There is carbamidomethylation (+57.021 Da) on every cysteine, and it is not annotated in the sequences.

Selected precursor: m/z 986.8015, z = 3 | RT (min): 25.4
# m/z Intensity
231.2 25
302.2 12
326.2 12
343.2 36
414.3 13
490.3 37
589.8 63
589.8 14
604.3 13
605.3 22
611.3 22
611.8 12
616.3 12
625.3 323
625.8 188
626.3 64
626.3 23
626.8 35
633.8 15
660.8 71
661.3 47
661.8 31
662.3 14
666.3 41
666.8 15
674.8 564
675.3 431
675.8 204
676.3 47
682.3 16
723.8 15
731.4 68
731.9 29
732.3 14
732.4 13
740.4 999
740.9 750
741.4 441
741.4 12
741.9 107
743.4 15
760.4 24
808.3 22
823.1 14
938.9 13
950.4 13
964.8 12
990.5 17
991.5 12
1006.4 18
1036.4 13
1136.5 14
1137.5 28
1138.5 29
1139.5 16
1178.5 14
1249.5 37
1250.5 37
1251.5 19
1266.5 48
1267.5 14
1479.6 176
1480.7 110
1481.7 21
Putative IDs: {"EQYMQWKINETLKEM(ox)EEKKNEIT": "fairly high"}
Chemical formula: C128H204N32O44S2
Calculated mass: 2957.4151 Da
Precursor mass error: -10.9 ppm
Explained intensity: 3%
Precursor neutral mass: 2957.383 Da
Residues whose order the peaks leave open: E1-Q5, W6-N9, E10-K13, M15-T23
Ion assignments:
1266.5	y10
1249.5	y10-NH3
1137.5	y9
760.4	y18+++
611.3	b9++
1267.5	y10 iso1

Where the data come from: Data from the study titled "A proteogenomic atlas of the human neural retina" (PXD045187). The sample was sourced from Homo sapiens. Experimental condition: material: neural retina; clinical group: healthy (no visual impairment). The protease here was chymotrypsin. What were the spectra measured on? timsTOF Pro 2. Fragment tolerance: 0.5 m/z.